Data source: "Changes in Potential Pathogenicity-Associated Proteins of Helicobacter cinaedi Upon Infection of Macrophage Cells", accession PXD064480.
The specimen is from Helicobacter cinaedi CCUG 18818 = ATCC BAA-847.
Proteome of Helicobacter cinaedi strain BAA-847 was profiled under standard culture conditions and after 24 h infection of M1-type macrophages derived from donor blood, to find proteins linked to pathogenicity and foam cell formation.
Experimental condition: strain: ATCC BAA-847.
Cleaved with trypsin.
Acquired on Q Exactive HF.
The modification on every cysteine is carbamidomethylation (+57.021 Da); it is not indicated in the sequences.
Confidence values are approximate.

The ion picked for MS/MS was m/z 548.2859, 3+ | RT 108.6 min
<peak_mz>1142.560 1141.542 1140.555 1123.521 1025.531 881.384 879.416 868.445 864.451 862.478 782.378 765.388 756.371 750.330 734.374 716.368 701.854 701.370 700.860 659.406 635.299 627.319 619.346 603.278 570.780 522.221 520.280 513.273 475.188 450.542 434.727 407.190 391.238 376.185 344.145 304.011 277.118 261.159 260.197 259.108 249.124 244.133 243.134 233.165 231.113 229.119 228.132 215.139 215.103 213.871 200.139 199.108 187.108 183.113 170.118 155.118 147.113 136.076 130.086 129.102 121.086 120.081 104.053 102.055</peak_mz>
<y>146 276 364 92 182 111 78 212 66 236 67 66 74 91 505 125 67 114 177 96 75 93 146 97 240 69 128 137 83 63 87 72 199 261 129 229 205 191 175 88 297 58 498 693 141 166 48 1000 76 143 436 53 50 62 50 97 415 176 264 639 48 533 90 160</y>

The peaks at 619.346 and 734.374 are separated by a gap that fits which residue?
The residue matching the gap of 115.028 is aspartate (D), residue mass 115.027.

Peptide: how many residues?
The peptide has 13 residues.

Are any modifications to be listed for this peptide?
No, there is none to report.

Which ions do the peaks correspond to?
mz,ion
102.055,immonium E
104.053,immonium M
120.081,immonium F
121.086,immonium F M+1
129.102,y(1)-H2O+
130.086,y(1)-NH3+
136.076,immonium Y
147.113,y(1)+
187.108,internal DV-CO
215.103,internal DV
215.139,a(2)+
229.119,internal ID
233.165,internal FI-CO
243.134,b(2)+
249.124,internal EF-CO
259.108,internal EF-H2O
260.197,y(2)+
261.159,internal FI
277.118,internal EF
344.145,internal DVE
376.185,internal FID
391.238,y(3)+
407.190,internal DYK
475.188,internal DVEM
513.273,y(8)++
520.280,y(4)+
522.221,internal DYKD
570.780,y(9)++
619.346,y(5)+
627.319,y(10)++
700.860,y(11)++
716.368,y(6)-H2O+
734.374,y(6)+
756.371,y(12)-H2O++
765.388,y(12)++
862.478,y(7)+
1025.531,y(8)+
1123.521,y(9)-NH3+
1140.555,y(9)+

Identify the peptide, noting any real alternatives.
1. LEFIDYKDVEMLK, 0.99

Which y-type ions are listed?
y1, y2, y3, y4, y5, y6, y7, y8, y9, y10, y11 and y12.

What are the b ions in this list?
b2.

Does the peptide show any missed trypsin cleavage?
missed=1; after K7.